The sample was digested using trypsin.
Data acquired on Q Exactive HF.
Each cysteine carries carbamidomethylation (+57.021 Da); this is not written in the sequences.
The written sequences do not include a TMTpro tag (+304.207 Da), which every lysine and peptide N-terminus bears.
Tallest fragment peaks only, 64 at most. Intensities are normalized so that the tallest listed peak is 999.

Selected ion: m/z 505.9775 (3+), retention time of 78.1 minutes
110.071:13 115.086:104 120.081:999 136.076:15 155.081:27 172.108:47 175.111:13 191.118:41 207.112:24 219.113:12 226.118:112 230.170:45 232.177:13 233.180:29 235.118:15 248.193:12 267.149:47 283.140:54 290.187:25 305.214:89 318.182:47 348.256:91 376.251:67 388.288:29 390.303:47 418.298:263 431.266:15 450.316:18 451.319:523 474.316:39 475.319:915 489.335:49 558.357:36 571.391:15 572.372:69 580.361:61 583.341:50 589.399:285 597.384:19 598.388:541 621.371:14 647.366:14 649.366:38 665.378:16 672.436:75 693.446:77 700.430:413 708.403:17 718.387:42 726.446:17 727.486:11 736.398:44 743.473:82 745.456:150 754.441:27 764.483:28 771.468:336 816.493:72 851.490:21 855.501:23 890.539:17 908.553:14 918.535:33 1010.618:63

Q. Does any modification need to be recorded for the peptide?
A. No.

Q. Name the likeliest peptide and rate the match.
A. LGPQAFFK, 0.99

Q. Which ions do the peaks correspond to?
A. 120.081 is Imm-F | 155.081 is int(GP) | 191.118 is int(AF-CO) | 219.113 is int(AF) | 226.118 is int(PQ) | 283.140 is int(GPQ) | 305.214 is tag ion | 390.303 is a1 | 418.298 is b1 | 451.319 is y1 | 475.319 is b2 | 572.372 is b3 | 598.388 is y2 | 672.436 is a4 | 700.430 is b4 | 743.473 is a5 | 745.456 is y3 | 754.441 is b5-NH3 | 771.468 is b5 | 816.493 is y4 | 890.539 is a6 | 918.535 is b6

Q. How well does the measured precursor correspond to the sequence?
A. The calculated m/z equals 505.9775; accordingly, the error equals 0.0 ppm.